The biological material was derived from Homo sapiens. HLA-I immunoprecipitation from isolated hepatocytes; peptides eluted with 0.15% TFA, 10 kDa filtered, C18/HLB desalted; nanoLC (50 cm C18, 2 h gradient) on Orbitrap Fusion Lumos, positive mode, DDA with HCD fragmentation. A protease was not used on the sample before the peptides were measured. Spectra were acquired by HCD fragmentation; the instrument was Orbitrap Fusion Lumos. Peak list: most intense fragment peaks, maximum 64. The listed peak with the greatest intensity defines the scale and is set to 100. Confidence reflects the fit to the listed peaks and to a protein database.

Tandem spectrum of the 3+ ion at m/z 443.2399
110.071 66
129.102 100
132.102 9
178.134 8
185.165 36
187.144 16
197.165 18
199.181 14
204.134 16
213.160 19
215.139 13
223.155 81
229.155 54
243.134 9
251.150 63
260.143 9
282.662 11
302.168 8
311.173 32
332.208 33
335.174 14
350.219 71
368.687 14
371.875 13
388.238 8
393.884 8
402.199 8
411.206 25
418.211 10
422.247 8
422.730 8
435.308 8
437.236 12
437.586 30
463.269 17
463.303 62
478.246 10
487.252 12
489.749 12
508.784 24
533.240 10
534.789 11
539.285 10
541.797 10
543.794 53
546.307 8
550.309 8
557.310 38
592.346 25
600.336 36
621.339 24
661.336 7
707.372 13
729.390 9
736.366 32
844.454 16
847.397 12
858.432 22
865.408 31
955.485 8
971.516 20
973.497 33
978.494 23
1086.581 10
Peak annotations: a2 at 223.155, b3 at 350.219, H immonium at 110.071, b2 at 251.150, b4 at 463.303, int(IV-CO) at 185.165, b3-H2O at 332.208, y7 at 736.366, y6++ at 311.173, y8 at 865.408, b5 at 592.346, y6 at 621.339, y9 at 978.494, int(IV) at 213.160, y4 at 463.269, y2 at 204.134, y3 at 335.174, y7++ at 368.687, int(LE-CO) at 215.139, b6 at 707.372, y8-H2O at 847.397, y9++ at 489.749, precursor-H2O+++ at 437.236, y5++ at 282.662, int(GTKM) at 418.211, y10++ at 539.285, int(LE) at 243.134, int(KM) at 260.143, a4 at 435.308, y5-H2O at 546.307, int(KMK) at 388.238, y6-H2O++ at 302.168, int(DGTK) at 402.199
Sequence: HIVLEDGTKMKG (0.99)
Formula: C57H98N16O18S; Matched intensity: 56%